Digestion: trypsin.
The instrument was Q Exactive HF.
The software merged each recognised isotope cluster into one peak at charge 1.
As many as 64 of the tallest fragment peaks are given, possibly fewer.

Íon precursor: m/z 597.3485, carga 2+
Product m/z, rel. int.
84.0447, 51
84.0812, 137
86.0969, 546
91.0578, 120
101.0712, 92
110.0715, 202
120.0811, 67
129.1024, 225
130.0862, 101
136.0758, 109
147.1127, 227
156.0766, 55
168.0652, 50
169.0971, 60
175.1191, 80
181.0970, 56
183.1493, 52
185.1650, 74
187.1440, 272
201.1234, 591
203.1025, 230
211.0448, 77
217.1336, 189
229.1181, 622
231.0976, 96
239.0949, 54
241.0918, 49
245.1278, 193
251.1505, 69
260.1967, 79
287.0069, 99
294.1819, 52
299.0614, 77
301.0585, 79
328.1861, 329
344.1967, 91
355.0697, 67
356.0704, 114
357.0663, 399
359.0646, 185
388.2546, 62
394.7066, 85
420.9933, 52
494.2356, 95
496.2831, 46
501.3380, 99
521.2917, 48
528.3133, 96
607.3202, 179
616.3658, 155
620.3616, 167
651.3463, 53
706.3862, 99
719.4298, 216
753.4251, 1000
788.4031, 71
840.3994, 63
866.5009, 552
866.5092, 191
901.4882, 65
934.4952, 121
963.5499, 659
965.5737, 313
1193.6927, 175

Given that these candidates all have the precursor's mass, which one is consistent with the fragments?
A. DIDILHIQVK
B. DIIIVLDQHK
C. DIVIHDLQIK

Candidate C: DIVIHDLQIK. How many b and y ions does each candidate match? 3 for A, 3 for B and 11 for C.

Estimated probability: 99%
Peak labels: 753.43: y6, 229.12: b2, 201.12: a2, 86.10: immonium L/I, 328.19: b3, 965.57: y8, 147.11: y1, 129.10: y1-18, 110.07: immonium H, 866.51: y7, 1193.69: parent, 616.37: y5, 84.08: immonium K-17, 934.50: b8, 130.09: y1-17, 501.34: y4, 494.24: internal HDLQ, 101.07: immonium Q, 260.20: y2, 251.15: internal IH, 388.25: y3, 84.04: immonium Q-17